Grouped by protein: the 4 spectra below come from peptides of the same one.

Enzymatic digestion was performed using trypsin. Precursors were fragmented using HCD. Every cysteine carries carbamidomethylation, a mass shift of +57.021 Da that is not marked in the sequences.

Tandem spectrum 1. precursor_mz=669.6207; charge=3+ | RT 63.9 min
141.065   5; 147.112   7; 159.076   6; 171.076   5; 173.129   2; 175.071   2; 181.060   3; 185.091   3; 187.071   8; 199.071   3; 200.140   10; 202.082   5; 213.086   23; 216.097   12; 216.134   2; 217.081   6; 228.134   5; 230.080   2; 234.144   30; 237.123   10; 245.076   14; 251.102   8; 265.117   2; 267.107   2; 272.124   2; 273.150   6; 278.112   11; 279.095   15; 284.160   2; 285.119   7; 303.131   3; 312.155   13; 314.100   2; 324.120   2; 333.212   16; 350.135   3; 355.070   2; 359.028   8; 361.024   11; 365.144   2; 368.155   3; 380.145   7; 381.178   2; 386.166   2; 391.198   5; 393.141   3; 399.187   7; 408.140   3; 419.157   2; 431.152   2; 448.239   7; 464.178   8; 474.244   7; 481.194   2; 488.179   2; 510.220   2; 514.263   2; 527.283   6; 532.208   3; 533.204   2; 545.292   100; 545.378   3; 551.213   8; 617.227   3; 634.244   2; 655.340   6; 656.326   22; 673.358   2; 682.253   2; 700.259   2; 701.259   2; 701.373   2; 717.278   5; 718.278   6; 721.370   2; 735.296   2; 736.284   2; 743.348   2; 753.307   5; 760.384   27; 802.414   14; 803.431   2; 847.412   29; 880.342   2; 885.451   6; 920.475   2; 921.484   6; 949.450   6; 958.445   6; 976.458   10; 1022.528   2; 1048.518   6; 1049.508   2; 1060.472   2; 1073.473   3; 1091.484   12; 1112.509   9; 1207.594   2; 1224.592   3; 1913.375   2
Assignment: ADYNSTTYDESSQPDVSK [99%]
Explained peaks: 147.112 = y(1); 159.076 = a(2); 175.071 = internal-SS; 185.091 = internal-PD-CO; 187.071 = b(2); 199.071 = internal-ES-H2O; 202.082 = internal-NS; 213.086 = internal-PD; 216.097 = internal-SQ; 216.134 = y(2)-H2O; 217.081 = internal-ES; 234.144 = y(2); 237.123 = internal-TY-CO; 245.076 = internal-DE; 251.102 = internal-DY-CO; 265.117 = internal-TY; 273.150 = y(5)^2; 278.112 = internal-YN; 279.095 = internal-DY; 285.119 = internal-NST-H2O; 303.131 = internal-NST; 312.155 = internal-PDV; 333.212 = y(3); 350.135 = b(3); 365.144 = internal-YNS; 380.145 = internal-TYD; 393.141 = internal-DYN; 399.187 = internal-PDVS; 408.140 = internal-YDE; 448.239 = y(4); 464.178 = b(4); 481.194 = internal-TTYD; 527.283 = y(5)-H2O; 533.204 = b(5)-H2O; 545.292 = y(5); 551.213 = b(5); 634.244 = b(6)-H2O; 655.340 = y(6)-H2O; 656.326 = y(6)-NH3; 673.358 = y(6); 735.296 = b(7)-H2O; 736.284 = b(7)-NH3; 743.348 = y(7)-NH3; 753.307 = b(7); 760.384 = y(7); 847.412 = y(8); 958.445 = y(9)-H2O; 976.458 = y(9); 1073.473 = y(10)-H2O; 1091.484 = y(10)

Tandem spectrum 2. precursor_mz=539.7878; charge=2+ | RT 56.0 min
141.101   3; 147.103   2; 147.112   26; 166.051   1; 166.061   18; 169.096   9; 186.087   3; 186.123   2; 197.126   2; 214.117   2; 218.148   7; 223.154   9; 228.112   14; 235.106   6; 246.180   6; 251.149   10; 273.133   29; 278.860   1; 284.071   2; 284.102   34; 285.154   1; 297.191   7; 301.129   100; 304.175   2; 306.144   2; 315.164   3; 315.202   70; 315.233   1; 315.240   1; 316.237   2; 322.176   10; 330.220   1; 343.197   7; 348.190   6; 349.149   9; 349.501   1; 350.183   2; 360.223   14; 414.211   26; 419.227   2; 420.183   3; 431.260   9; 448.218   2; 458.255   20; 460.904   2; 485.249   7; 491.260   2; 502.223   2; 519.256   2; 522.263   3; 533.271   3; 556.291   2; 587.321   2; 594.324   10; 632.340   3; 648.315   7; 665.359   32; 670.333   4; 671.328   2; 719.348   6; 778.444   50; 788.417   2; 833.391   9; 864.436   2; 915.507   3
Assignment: YHLAYANVK [99%]
Explained peaks: 147.112 = y(1); 186.087 = internal-AN; 186.123 = internal-NV-CO; 214.117 = internal-NV; 223.154 = internal-HL-CO; 235.106 = internal-AY; 246.180 = y(2); 251.149 = internal-HL; 273.133 = a(2); 285.154 = internal-ANV; 301.129 = b(2); 306.144 = internal-AYA; 343.197 = y(3)-NH3; 348.190 = internal-LAY; 349.149 = internal-YAN; 360.223 = y(3); 414.211 = b(3); 419.227 = internal-LAYA; 420.183 = internal-AYAN; 431.260 = y(4); 448.218 = internal-YANV; 458.255 = y(8)^2; 485.249 = b(4); 594.324 = y(5); 648.315 = b(5); 665.359 = y(6); 719.348 = b(6); 778.444 = y(7); 833.391 = b(7); 915.507 = y(8)

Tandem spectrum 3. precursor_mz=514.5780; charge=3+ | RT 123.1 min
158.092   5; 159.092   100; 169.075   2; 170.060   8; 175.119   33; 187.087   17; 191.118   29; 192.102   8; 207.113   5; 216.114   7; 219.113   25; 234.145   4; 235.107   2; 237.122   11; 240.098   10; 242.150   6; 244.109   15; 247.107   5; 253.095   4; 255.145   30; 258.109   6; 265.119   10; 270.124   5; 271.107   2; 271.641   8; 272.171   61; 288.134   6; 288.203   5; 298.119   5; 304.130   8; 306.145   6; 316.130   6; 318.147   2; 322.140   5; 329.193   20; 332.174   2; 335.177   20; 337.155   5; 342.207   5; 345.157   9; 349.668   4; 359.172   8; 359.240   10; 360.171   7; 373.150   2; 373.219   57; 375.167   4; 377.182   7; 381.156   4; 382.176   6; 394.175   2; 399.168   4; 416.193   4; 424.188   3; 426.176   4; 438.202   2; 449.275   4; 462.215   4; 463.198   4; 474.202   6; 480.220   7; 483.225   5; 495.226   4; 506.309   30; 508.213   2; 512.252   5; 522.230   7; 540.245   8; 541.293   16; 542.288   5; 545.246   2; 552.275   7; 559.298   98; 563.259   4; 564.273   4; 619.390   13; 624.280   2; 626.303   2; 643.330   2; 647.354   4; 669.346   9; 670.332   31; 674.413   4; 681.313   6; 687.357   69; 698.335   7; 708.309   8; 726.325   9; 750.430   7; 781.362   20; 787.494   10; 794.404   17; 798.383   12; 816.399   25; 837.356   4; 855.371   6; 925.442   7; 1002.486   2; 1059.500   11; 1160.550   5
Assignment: FAYTGWEQWTPR [99%]
Explained peaks: 158.092 = y(1)-NH3; 159.092 = imm. W; 175.119 = y(1); 191.118 = a(2); 207.113 = internal-AY-CO; 216.114 = internal-GW-CO; 219.113 = b(2); 235.107 = internal-AY; 237.122 = internal-YT-CO; 240.098 = internal-EQ-H2O; 244.109 = internal-GW; 247.107 = internal-YT-H2O; 255.145 = y(2)-NH3; 258.109 = internal-EQ; 265.119 = internal-YT; 270.124 = internal-WT-H2O; 271.641 = y(4)-NH3^2; 272.171 = y(2); 288.134 = internal-WT; 298.119 = internal-WE-H2O; 304.130 = internal-YTG-H2O; 316.130 = internal-WE; 322.140 = internal-YTG; 335.177 = y(5)-H2O^2; 345.157 = internal-TGW; 373.150 = internal-GWE; 373.219 = y(3); 382.176 = b(3); 416.193 = internal-QWT; 474.202 = internal-TGWE; 483.225 = b(4); 512.252 = a(5); 522.230 = b(5)-H2O; 540.245 = b(5); 541.293 = y(4)-H2O; 559.298 = y(4); 669.346 = y(5)-H2O; 670.332 = y(5)-NH3; 687.357 = y(5); 698.335 = a(6); 708.309 = b(6)-H2O; 726.325 = b(6); 798.383 = y(6)-H2O; 816.399 = y(6); 837.356 = b(7)-H2O; 855.371 = b(7); 1002.486 = y(7); 1059.500 = y(8); 1160.550 = y(9)

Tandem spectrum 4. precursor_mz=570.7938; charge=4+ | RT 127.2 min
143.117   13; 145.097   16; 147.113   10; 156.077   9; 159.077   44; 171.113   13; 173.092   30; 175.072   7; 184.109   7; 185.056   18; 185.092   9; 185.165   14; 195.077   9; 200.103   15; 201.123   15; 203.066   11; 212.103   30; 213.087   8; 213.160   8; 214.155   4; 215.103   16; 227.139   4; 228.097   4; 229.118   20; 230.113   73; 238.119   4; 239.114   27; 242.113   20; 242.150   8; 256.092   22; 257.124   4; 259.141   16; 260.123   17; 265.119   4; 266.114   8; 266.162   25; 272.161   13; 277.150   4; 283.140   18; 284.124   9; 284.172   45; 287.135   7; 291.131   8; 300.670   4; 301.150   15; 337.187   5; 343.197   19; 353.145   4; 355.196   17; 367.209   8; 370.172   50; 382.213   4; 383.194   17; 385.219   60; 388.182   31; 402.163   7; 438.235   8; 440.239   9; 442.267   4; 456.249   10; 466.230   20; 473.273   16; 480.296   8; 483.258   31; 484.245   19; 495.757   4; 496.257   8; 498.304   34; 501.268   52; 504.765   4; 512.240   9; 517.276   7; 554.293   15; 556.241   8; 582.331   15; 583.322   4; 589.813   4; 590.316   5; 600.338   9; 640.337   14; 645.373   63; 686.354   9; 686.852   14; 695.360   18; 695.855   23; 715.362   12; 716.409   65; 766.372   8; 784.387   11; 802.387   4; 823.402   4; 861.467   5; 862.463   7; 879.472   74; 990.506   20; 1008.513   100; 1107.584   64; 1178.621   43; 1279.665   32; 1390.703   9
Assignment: SATQLVDSAQTAVEYAFLTHK [99%]
Explained peaks: 143.117 = internal-AV-CO; 145.097 = internal-AT-CO; 147.113 = y(1); 159.077 = b(2); 171.113 = internal-AV; 173.092 = internal-AT; 175.072 = internal-DS-CO; 184.109 = y(3)-H2O^2; 185.056 = internal-DS-H2O; 185.165 = internal-LV-CO; 200.103 = internal-AQ; 201.123 = internal-VE-CO; 203.066 = internal-DS; 212.103 = internal-TQ-H2O; 213.160 = internal-LV; 214.155 = internal-QL-CO; 215.103 = internal-VD; 229.118 = internal-VE; 230.113 = internal-TQ; 239.114 = internal-TH; 242.113 = b(3)-H2O; 242.150 = internal-QL; 260.123 = b(3); 266.162 = y(2)-H2O; 272.161 = internal-TAV; 283.140 = internal-ATQ-H2O; 284.172 = y(2); 287.135 = internal-SAQ; 301.150 = internal-ATQ; 343.197 = internal-TQL; 367.209 = y(3)-H2O; 370.172 = b(4)-H2O; 385.219 = y(3); 388.182 = b(4); 402.163 = internal-DSAQ; 440.239 = y(7)^2; 442.267 = internal-TQLV; 456.249 = internal-QLVD; 473.273 = a(5); 480.296 = y(4)-H2O; 483.258 = b(5)-H2O; 484.245 = b(5)-NH3; 495.757 = y(8)-H2O^2; 498.304 = y(4); 501.268 = b(5); 504.765 = y(8)^2; 554.293 = y(9)^2; 589.813 = y(10)^2; 590.316 = y(10)^2 iso1; 600.338 = b(6); 640.337 = y(11)^2; 645.373 = y(5); 695.360 = y(12)-H2O^2; 695.855 = y(12)-NH3^2; 715.362 = b(7); 716.409 = y(6); 784.387 = b(8)-H2O; 802.387 = b(8); 861.467 = y(7)-H2O; 879.472 = y(7); 990.506 = y(8)-H2O; 1008.513 = y(8); 1107.584 = y(9); 1178.621 = y(10); 1279.665 = y(11); 1390.703 = y(12)-NH3

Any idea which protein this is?
Porin (B9G79_16030, A0A1Z3NC01, Bdellovibrio bacteriovorus).

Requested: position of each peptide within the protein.
ADYNSTTYDESSQPDVSK (29-46), SATQLVDSAQTAVEYAFLTHK (75-95), FAYTGWEQWTPR (265-276), YHLAYANVK (315-323).

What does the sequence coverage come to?
60 of 349 residues (17%).